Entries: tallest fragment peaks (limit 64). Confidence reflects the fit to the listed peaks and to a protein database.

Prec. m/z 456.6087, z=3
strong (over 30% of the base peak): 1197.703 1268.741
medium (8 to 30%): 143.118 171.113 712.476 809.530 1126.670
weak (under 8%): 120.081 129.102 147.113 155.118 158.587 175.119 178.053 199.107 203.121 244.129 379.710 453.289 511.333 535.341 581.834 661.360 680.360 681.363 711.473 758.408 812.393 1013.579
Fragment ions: 143.118: a2, 171.113: b2, 175.119: y1, 379.710: y8^2, 511.333: b5, 661.360: y7, 758.408: y8, 1013.579: y10, 1126.670: y11, 1197.703: y12, 1268.741: y13
Top candidate: VAALRVPGGASLTR (0.99)
Molecular formula: C59H106N20O17 | Precursor mass error: -0.2 ppm | Bond coverage: 8 of 13 | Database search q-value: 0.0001 | Protein match: Aspartate--tRNA ligase (aspS, P21889) | Protein positions: 318-331 | Protein's organism: Escherichia coli | Neutral mass: 1366.804 Da | Order not shown by the fragments: G8-T13

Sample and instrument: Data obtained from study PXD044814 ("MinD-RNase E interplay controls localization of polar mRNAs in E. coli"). The sample was taken from Escherichia coli. Sample details: strain: chi1488 (minicell-producing); material: minicells (cell poles); extract: anti-GFP pull-down of MS2-GFP-bound RNA, on-bead tryptic digest. Digestion protease: trypsin. Acquired on Q Exactive Plus. Fragment peaks have been charge-reduced to 1+ wherever their charge could be determined.